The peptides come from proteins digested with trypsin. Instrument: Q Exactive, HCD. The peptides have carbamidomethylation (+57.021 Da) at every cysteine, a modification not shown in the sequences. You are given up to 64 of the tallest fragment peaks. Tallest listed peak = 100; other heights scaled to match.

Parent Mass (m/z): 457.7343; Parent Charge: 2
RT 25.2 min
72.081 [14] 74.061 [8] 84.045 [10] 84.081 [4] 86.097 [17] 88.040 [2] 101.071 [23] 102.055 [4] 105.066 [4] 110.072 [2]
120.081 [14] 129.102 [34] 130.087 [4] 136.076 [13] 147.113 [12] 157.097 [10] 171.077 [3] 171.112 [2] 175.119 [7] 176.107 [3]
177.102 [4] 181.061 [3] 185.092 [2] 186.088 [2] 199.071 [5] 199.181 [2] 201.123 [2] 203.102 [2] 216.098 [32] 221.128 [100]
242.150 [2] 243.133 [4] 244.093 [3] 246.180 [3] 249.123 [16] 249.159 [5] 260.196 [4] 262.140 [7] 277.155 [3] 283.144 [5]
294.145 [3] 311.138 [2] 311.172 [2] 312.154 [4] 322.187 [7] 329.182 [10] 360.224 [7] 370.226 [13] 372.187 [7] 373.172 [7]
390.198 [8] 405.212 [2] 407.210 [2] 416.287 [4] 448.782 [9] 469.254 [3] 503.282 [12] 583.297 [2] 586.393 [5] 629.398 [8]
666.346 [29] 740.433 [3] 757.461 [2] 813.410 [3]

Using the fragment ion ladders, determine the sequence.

Precursor m/z 457.7343, charge 2+, neutral mass 913.454 Da.

y ions: C-terminus first, starting mass water plus a proton (19.018):
y1 147.113: +128.095 = K
y2 262.140: +115.027 = D
y3 390.198: +128.058 = Q
y4 503.282: +113.084 = L/I
y5 666.346: +163.064 = Y
y6 813.410: +147.064 = F
Final y -> MH+: 101.05 = T

The sequence assigned to this spectrum is TFYLQDK, and its computed mass is 913.455 Da. These steps cannot tell L from I.

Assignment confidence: 0.99
Peak assignments: 74.06 -> a1, 84.05 -> imm Q-NH3, 84.08 -> imm K-NH3, 86.10 -> imm L/I, 88.04 -> imm D, 101.07 -> imm Q, 120.08 -> imm F, 129.10 -> y1-H2O, 130.09 -> y1-NH3, 136.08 -> imm Y, 147.11 -> y1, 216.10 -> int(QD-CO), 221.13 -> a2, 242.15 -> int(LQ), 244.09 -> int(QD), 249.12 -> b2, 249.16 -> int(YL-CO), 262.14 -> y2, 277.16 -> int(YL), 283.14 -> int(FY-CO), 311.14 -> int(FY), 372.19 -> y3-H2O, 373.17 -> y3-NH3, 390.20 -> y3, 405.21 -> int(YLQ), 407.21 -> y6++, 503.28 -> y4, 666.35 -> y5, 813.41 -> y6